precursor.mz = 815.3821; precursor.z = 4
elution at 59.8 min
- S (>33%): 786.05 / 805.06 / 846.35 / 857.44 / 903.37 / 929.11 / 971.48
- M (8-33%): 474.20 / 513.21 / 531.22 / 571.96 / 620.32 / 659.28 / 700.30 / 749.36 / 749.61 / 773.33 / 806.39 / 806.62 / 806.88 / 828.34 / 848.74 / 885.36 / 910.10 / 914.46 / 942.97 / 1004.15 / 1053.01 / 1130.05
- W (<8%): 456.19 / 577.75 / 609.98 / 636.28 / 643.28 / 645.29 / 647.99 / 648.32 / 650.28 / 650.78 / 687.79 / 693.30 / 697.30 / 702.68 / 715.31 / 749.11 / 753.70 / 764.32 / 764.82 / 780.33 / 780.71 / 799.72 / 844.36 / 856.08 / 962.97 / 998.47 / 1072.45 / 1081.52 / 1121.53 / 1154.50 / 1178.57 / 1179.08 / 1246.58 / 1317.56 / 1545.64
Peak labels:
mz,ion
456.19,b4-18
474.20,b4
513.21,b5-18
531.22,b5
571.96,y16^3
609.98,y17^3
636.28,y5
647.99,y19^3
648.32,y19^3 M+1
693.30,y6
697.30,b7-18
715.31,b7
753.70,y22^3
780.33,y7
786.05,y23^3
805.06,y24^3
828.34,b8-18
846.35,b8
848.74,y25^3
857.44,y16^2
885.36,b9-18
903.37,b9
910.10,y27^3
914.46,y17^2
929.11,y28^3
942.97,y18^2
962.97,y19-17^2
971.48,y19^2
1004.15,y30^3
1053.01,y20^2
1081.52,y21^2
1121.53,y22-17^2
1130.05,y22^2
1154.50,b12
1178.57,y23^2
1179.08,y23^2 M+1
1246.58,y12
1317.56,b13
1545.64,b16
Likeliest peptide: M[Oxidation]TPQGPSMGPPGYGGNPSVR[Dimethyl]PGLAQSGMDQSR (very likely)
Mods: oxidation on M1 and dimethylation on R20
Elemental formula: C135H216N42O46S3
Calculated monoisotopic mass: 3257.5016 Da
Error: -0.7 ppm
Cleavages seen: 17 of 31
Taxon: Mus musculus
Precursor neutral mass: 3257.499 Da

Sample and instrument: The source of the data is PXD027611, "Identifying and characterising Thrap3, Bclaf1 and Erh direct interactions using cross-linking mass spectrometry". Organism of origin: Mus musculus. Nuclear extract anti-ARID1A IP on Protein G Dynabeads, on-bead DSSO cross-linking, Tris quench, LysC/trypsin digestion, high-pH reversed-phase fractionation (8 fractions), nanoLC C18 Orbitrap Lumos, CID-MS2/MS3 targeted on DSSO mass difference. Experimental condition: strain: mouse embryonic stem cells; material: nuclear extract; treatment: DSSO cross-linking; extract: anti-ARID1A immunoprecipitation, high-pH reversed-phase fractionated. Peptides were produced with trypsin as the protease. The fragmentation method was CID, and the measurements were made on Orbitrap Fusion Lumos.